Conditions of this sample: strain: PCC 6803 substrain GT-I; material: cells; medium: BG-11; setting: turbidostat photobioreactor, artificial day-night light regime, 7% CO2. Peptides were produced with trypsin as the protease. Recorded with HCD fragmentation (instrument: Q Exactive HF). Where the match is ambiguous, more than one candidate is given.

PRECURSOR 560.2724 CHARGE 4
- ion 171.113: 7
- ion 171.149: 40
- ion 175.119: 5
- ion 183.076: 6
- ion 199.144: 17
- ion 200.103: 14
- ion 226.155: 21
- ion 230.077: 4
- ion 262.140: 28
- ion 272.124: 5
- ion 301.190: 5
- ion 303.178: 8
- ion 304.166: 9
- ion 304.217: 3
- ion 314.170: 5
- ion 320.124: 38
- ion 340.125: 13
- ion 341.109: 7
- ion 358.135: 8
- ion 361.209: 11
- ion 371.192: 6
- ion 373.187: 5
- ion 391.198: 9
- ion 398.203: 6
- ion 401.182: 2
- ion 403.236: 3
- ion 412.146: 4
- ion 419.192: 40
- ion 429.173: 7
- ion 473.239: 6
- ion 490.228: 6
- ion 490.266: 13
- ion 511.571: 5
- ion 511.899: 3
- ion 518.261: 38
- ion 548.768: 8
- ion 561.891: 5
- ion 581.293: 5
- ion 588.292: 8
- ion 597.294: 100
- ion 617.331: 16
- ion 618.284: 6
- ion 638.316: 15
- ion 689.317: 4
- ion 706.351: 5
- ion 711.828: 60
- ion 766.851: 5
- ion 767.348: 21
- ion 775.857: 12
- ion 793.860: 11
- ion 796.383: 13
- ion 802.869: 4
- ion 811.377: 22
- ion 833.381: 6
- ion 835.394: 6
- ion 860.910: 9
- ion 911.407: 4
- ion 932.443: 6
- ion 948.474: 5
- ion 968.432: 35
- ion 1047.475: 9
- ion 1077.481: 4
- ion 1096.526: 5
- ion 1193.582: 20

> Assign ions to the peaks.
262.140  y2 +DK
361.209  y3 +V
581.293  y5 +GY
638.316  y6 +G
796.383  y8 +GT
911.407  y9 +D
968.432  y10 +G
1096.526  y11 +K
548.768  y11²⁺
1193.582  y12 +P
597.294  y12²⁺
711.828  y15²⁺ +GGD
775.857  y16²⁺ +Q
811.377  y17²⁺ +A
860.910  y18²⁺ +V
199.144  b2 +VV
314.170  b3 +D
371.192  b4 +G
518.261  b5 +F
617.331  b6 +V
588.292  y12-H2O²⁺
766.851  y16-H2O²⁺
767.348  y16-NH3²⁺
802.869  y17-NH3²⁺
171.149  a2
490.266  a5
171.113  VA internal
200.103  AQ internal
226.155  PK internal
230.077  GGD internal
272.124  VDG internal
304.166  GFV internal
320.124  DGF internal
358.135  QGGD internal
398.203  GDPK internal
419.192  VDGF internal

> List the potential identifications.
VVDGFVAQGGDPKGDGTGGYVDK
Chance of being right: 99%

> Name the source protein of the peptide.
Probable peptidyl-prolyl cis-trans isomerase sll0227 (sll0227, P72704), residues 110 to 132.

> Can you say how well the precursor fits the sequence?
We calculate m/z 560.2723, so the error is +0.2 ppm.

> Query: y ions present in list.
y2, y3, y5, y6, y8, y9, y10, y11, y12, y15, y16, y17 and y18.